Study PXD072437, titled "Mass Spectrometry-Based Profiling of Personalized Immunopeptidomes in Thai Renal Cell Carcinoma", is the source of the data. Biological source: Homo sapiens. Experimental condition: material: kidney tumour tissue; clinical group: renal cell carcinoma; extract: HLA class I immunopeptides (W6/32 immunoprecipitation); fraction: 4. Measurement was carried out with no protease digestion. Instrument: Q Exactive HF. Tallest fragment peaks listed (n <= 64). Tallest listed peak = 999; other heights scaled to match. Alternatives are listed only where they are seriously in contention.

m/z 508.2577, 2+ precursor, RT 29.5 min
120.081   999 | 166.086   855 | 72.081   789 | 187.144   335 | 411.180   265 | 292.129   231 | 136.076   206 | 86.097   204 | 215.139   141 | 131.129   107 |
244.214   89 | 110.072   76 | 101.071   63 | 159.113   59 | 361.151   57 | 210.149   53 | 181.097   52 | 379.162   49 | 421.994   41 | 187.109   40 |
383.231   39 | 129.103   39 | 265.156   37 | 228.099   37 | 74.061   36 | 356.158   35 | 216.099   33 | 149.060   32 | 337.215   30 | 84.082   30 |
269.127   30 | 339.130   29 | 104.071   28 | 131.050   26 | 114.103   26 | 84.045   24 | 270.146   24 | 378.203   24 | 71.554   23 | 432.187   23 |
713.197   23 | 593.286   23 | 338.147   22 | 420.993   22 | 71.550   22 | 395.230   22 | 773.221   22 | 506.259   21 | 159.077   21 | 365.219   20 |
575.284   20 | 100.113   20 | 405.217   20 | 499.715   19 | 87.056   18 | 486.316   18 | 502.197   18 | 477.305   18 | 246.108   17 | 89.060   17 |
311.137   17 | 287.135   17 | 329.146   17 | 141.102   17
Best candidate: TIYQSASVF
ID confidence: confident, 99%
Mods: none
Formula: C47H70N10O15
Calculated monoisotopic mass: 1014.5022 Da
Error: -1.3 ppm
Bonds covered: 6 of 8
Protein: SEC14-like protein 1 (SEC14L1, Q92503)
Species: Homo sapiens
Order taken from the database: T1-I2, A6-S7
Fragment matches:
120.081   999 "F immonium" | 166.086   855 "y1+" | 72.081   789 "V immonium" | 187.144   335 "a2+" | 411.180   265 "?" | 292.129   231 "YQ internal" | 136.076   206 "Y immonium" | 86.097   204 "L/I immonium" | 215.139   141 "b2+" | 131.129   107 "?" |
244.214   89 "?" | 110.072   76 "?" | 101.071   63 "Q immonium" | 159.113   59 "SV-CO internal" | 361.151   57 "YQS-H2O internal" | 210.149   53 "?" | 181.097   52 "?" | 379.162   49 "YQS internal" | 421.994   41 "?" | 187.109   40 "SV internal" |
383.231   39 "?" | 129.103   39 "?" | 265.156   37 "y2+" | 228.099   37 "SAS-H2O internal" | 74.061   36 "a1+" | 356.158   35 "?" | 216.099   33 "QS internal" | 149.060   32 "?" | 337.215   30 "?" | 84.082   30 "?" |
269.127   30 "QSA-H2O internal" | 339.130   29 "?" | 104.071   28 "?" | 131.050   26 "?" | 114.103   26 "?" | 84.045   24 "Q-NH3 immonium" | 270.146   24 "?" | 378.203   24 "b3+" | 71.554   23 "?" | 432.187   23 "?" |
713.197   23 "?" | 593.286   23 "b5+" | 338.147   22 "?" | 420.993   22 "?" | 71.550   22 "?" | 395.230   22 "?" | 773.221   22 "?" | 506.259   21 "b4+" | 159.077   21 "SA internal" | 365.219   20 "?" |
575.284   20 "b5-H2O+" | 100.113   20 "?" | 405.217   20 "y4-H2O+" | 499.715   19 "?" | 87.056   18 "?" | 486.316   18 "?" | 502.197   18 "?" | 477.305   18 "?" | 246.108   17 "SAS internal" | 89.060   17 "?" |
311.137   17 "?" | 287.135   17 "QSA internal" | 329.146   17 "?" | 141.102   17 "?"